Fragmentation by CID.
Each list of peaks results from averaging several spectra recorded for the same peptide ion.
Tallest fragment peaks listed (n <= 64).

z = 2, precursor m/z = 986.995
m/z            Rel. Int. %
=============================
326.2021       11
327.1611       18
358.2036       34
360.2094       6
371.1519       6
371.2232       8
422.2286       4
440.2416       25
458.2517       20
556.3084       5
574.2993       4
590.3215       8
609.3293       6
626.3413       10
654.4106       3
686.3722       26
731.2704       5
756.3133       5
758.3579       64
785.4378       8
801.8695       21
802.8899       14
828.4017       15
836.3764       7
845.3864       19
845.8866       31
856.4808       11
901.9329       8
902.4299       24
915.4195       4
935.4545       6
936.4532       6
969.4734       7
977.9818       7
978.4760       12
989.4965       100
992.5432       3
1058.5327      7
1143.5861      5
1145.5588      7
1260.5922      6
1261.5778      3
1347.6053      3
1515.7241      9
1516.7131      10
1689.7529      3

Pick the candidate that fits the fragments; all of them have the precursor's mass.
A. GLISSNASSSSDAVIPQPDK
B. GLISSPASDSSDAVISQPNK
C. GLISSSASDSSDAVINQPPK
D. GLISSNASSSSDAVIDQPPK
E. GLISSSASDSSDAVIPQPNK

Candidate B, GLISSPASDSSDAVISQPNK. Matched fragment ions of the b and y series: 8 for A, 19 for B, 8 for C, 8 for D and 9 for E.

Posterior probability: 0.99
Fragment assignments: 358.2036 (y3); 686.3722 (y6); 785.4378 (y7); 856.4808 (y8); 1058.5327 (y10); 1145.5588 (y11); 1260.5922 (y12); 1347.6053 (y13); 1515.7241 (y15); 758.3579 (y15^2+); 801.8695 (y16^2+); 1689.7529 (y17); 845.3864 (y17^2+); 901.9329 (y18^2+); 371.2232 (b4); 458.2517 (b5); 626.3413 (b7); 828.4017 (b9); 915.4195 (b10); 836.3764 (y17-H2O^2+); 440.2416 (b5-H2O); 977.9818 (precursor-H2O^2+); 978.4760 (precursor-NH3^2+); 371.1519 (int PASD); 845.8866 (y17^2+ M+1); 1261.5778 (y12 M+1); 1516.7131 (y15 M+1)